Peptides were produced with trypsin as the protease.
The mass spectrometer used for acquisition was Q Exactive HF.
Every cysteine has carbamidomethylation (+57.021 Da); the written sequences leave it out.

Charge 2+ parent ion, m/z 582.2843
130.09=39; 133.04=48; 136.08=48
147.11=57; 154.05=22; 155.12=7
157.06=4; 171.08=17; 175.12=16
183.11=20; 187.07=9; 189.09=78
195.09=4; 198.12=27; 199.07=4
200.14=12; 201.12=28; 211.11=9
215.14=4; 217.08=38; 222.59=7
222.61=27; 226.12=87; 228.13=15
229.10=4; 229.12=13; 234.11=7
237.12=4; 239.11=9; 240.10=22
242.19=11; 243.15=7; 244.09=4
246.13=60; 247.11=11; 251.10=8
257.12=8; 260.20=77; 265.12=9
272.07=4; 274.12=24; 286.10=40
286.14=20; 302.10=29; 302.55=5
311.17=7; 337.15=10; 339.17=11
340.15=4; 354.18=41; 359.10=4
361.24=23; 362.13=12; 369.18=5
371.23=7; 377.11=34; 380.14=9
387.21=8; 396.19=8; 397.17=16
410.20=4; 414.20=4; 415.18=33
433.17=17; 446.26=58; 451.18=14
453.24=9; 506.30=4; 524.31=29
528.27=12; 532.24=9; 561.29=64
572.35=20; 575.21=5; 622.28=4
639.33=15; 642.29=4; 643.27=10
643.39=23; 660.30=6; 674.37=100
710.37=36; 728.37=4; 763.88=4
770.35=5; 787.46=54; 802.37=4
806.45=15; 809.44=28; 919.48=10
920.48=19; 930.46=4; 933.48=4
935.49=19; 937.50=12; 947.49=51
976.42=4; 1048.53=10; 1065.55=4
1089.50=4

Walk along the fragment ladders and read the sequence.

The neutral mass of the precursor (m/z 582.2843, 2+) is 1162.554 Da.

Series: y; read from: C-terminus; start: water plus a proton (19.018):
y1 147.11: +128.09 = K
y2 260.20: +113.09 = L/I
y 446.26: +186.06 = possibly W, or A + D, or E + G (order not shown)
y 561.29: +115.03 = D
y 674.37: +113.08 = L/I
y 787.46: +113.09 = L/I
y 947.49: +160.03 = C(+57.02)
From the final y ion to the full peptide (MH+): 216.07 = possibly D + T, or E + S (order not shown)

Start at 1.007 (a proton) and follow the b series from the N-terminus:
b2 217.08: +216.07 = possibly D + T, or E + S (order not shown)
b3 377.11: +160.03 = C(+57.02)

Partial sequence: [gap 216.07]CLLD[gap 186.06]LK. I and L are not distinguished.

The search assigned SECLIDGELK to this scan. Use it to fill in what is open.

SE weighs 216.075, for the gap of 216.07.
GE weighs 186.064, for the gap of 186.06.
The peptide's calculated mass is 1162.554 Da.

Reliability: confident
Interpreted peaks:
- 147.11: y1
- 260.20: y2
- 446.26: y4
- 561.29: y5
- 674.37: y6
- 787.46: y7
- 947.49: y8
- 217.08: b2
- 377.11: b3
- 130.09: y1-NH3
- 242.19: y2-H2O
- 371.23: y3-H2O
- 930.46: y8-NH3
- 199.07: b2-H2O
- 359.10: b3-H2O
- 189.09: a2
- 286.14: int(IDG)
- 302.10: int(DGE)
- 387.21: int(CLI)
- 415.18: int(IDGE)
- 133.04: imm. C(cam)